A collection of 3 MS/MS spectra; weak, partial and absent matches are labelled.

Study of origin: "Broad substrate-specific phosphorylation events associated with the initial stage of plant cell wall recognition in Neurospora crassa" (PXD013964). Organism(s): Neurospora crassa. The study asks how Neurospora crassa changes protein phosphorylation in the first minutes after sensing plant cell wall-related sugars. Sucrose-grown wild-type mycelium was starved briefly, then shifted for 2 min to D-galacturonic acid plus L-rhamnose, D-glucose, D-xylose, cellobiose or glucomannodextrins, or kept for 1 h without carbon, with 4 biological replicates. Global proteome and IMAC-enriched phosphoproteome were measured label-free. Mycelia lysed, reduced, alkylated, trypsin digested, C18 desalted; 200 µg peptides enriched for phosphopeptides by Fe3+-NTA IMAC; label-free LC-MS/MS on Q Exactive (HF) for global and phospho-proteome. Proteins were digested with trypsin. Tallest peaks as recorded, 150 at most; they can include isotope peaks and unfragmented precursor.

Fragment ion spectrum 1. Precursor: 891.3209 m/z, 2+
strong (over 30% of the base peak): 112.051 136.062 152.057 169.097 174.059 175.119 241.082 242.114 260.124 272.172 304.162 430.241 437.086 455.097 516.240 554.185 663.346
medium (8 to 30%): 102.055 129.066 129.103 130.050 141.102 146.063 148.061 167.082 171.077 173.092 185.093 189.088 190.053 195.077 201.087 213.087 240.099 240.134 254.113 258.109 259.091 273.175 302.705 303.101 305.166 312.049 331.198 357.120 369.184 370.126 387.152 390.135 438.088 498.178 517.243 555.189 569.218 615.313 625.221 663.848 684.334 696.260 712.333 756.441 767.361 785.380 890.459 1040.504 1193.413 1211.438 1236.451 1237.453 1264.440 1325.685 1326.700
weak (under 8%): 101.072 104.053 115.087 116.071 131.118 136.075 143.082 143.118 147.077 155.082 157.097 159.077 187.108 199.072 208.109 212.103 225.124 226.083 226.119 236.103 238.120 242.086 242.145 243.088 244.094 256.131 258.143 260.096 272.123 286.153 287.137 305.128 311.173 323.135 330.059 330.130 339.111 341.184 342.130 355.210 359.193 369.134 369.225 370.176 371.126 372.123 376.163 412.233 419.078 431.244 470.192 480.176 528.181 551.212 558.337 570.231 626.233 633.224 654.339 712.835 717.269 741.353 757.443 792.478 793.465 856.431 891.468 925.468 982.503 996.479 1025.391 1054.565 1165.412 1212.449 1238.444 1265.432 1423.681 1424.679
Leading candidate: [Acetyl]-MESSS[Phospho]PSATS[Phospho]VPDER, 40%; else [Acetyl]-MESS[Phospho]SPSATS[Phospho]VPDER, 25%; else [Acetyl]-MESS[Phospho]S[Phospho]PSATSVPDER, 15%; else [Acetyl]-MESSS[Phospho]PSAT[Phospho]SVPDER, 10%
Positional isomers that this scan does not fully resolve.
From protein: MYND domain-containing protein (NCU00089, U9WGN3)
Annotated peaks, assuming the first: E immonium = 102.055; M immonium = 104.053; a1 = 146.063; b1 = 174.059; y1 = 175.119; y2-H2O = 286.153; y2-NH3 = 287.137; b2 = 303.101; y2 = 304.162; y2 13C = 305.166; b3-H2O = 372.123; b3 = 390.135; y4 = 516.240; y4 13C = 517.243; y5 = 615.313; y6-H3PO4 = 684.334; y7-H3PO4 = 785.380; y8-H3PO4 = 856.431; y10-H3PO4 = 1040.504

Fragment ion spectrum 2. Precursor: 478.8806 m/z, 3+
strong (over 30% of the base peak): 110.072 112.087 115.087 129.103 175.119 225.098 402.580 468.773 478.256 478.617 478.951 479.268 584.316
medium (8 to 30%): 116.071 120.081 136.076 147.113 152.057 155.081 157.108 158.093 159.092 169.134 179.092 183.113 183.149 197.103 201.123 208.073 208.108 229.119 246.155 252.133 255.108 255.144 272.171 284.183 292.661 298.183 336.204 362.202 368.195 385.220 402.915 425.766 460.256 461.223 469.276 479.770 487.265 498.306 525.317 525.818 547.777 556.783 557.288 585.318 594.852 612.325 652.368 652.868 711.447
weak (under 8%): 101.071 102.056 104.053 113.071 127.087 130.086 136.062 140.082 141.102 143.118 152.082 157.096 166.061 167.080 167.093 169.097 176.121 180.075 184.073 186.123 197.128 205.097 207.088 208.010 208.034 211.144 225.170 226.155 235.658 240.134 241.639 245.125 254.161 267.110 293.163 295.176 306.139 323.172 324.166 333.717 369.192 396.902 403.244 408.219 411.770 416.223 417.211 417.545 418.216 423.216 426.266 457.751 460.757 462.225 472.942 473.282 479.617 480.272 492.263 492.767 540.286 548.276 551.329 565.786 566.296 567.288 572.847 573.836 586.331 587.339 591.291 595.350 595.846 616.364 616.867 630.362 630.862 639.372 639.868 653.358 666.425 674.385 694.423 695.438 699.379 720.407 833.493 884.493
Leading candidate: SHES[Phospho]VWNSRPR, 99%
Modifications: phosphorylation on S4
Calculated mass: 1433.6201 Da
Error: -0.1 ppm
Explained intensity: 21%
Bond coverage: 5 of 10
From protein: Small ribosomal subunit protein uS14 (rps-29, Q9C2P2)
Residues the ladder does not order: S1-H2, E3-S4, W6-R9
Annotated peaks: E immonium = 102.056; H immonium = 110.072; R-NH3 immonium = 112.087; y1-H2O = 157.108; y1-NH3 = 158.093; W immonium = 159.092; y1 = 175.119; y1 13C = 176.121; a2 = 197.103; b2-H2O = 207.088; b2 = 225.098; y2-H2O = 254.161; y2-NH3 = 255.144; y2 = 272.171; y6++ = 408.219; y7++ = 457.751; y8-H3PO4++ = 492.263; y8-H3PO4++ 13C = 492.767; y9-H3PO4++ = 556.783; y9-H3PO4++ 13C = 557.288; y5-NH3 = 612.325

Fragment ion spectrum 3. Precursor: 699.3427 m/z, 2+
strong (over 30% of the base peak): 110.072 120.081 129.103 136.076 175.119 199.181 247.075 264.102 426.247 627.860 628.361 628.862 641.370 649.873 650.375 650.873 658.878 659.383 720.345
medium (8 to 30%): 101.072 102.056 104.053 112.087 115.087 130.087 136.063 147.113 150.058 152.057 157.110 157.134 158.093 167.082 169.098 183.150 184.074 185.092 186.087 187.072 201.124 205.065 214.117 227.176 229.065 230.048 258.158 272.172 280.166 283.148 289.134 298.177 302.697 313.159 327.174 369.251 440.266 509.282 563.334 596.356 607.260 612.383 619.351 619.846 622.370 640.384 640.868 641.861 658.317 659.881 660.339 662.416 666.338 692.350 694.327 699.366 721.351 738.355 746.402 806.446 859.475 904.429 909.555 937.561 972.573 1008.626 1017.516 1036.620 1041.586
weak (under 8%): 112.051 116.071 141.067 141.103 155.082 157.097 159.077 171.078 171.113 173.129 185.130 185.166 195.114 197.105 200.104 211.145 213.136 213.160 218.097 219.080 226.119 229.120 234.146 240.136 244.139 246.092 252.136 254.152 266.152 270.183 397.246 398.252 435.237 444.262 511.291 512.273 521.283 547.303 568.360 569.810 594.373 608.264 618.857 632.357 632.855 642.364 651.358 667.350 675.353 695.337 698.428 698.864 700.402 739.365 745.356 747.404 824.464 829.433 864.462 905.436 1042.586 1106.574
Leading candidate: RSS[Phospho]ITIPSLVNM, 75%; else RS[Phospho]SITIPSLVNM, 10%
Positional isomers that this scan does not fully resolve.
From protein: Trehalose phosphate synthase (NCU00793, Q7SFT8)
Annotated peaks, assuming the first: M immonium = 104.053; R-NH3 immonium = 112.087; y1 = 150.058; b2 = 244.139; y2-H2O = 246.092; y2-NH3 = 247.075; y2 = 264.102; b3-H3PO4 = 313.159; b4-H3PO4 = 426.247; b5-H2O = 607.260; b5-H2O 13C = 608.264; b6-H3PO4 = 640.384; y6 = 660.339; b6-H2O = 720.345; b6-H2O 13C = 721.351; b6 = 738.355; b6 13C = 739.365; b8-H3PO4 = 824.464; b8-H2O = 904.429; b8-H2O 13C = 905.436; b9-H3PO4 = 937.561; b9-H2O = 1017.516; b10-H3PO4 = 1036.620